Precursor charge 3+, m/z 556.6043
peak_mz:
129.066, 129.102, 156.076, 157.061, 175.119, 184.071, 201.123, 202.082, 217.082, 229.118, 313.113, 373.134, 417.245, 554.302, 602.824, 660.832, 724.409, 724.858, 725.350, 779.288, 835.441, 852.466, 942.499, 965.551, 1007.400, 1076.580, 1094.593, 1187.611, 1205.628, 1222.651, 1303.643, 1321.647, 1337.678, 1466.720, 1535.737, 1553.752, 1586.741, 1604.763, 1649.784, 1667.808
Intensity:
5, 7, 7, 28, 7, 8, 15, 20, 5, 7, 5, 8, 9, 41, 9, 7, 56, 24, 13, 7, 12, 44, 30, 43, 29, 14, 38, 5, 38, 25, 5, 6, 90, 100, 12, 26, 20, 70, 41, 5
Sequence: [Carbamidomethyl]-GSEDQELQGLHLER, probability 80%
Precursor neutral mass: 1666.791 Da
Fragment annotation: 175.119 y1, 184.071 b2-H2O, 202.082 b2, 217.082 int SE, 313.113 b3-H2O, 373.134 int EDQ, 417.245 y3, 554.302 y4, 602.824 y10-H2O²⁺, 660.832 y11-NH3²⁺, 724.409 y6, 724.858 y12-H2O²⁺, 725.350 y12-NH3²⁺, 835.441 y7-NH3, 852.466 y7, 965.551 y8, 1076.580 y9-H2O, 1094.593 y9, 1205.628 y10-NH3, 1222.651 y10, 1337.678 y11, 1466.720 y12, 1535.737 y13-H2O, 1553.752 y13

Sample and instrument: The biological material was derived from Mus musculus. Protein cleavage by trypsin. Data acquired on Orbitrap Fusion Lumos. Peaks come from MaxQuant's processed lists, in which most multiply charged fragments are given as 1+.